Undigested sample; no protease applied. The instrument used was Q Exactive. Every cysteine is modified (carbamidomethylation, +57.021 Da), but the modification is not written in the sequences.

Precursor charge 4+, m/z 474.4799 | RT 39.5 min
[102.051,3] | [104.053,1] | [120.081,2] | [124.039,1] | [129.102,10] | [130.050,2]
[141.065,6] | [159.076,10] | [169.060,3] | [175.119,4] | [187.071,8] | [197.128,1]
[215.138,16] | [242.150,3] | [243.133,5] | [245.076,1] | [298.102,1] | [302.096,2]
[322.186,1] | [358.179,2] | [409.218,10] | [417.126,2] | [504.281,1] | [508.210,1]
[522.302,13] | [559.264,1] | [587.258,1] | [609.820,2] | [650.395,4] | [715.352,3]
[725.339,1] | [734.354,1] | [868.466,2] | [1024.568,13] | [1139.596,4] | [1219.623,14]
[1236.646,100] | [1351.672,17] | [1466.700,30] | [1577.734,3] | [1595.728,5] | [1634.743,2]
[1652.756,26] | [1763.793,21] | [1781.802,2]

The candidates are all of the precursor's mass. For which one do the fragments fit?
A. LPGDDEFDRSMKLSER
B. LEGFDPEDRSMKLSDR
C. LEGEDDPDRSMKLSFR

C

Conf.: 0.99
Fragment matches: 175.119: y1 +R; 322.186: y2 +F; 409.218: y3 +S; 522.302: y4 +L; 650.395: y5 +K; 868.466: y7 +SM; 1024.568: y8 +R; 1139.596: y9 +D; 1236.646: y10 +P; 1351.672: y11 +D; 1466.700: y12 +D; 1595.728: y13 +E; 1652.756: y14 +G; 1781.802: y15 +E; 243.133: b2 +LE; 1219.623: y10-NH3; 609.820: y10-H2O²⁺; 725.339: y12-NH3²⁺; 1577.734: y13-H2O; 1634.743: y14-H2O; 1763.793: y15-H2O; 215.138: a2; 159.076: internal EG-CO; 169.060: internal EG-H2O; 187.071: internal EG; 245.076: internal ED; 302.096: internal GED; 417.126: internal GEDD; 587.258: internal PDRSM; 715.352: internal PDRSMK; 104.053: immonium M; 120.081: immonium F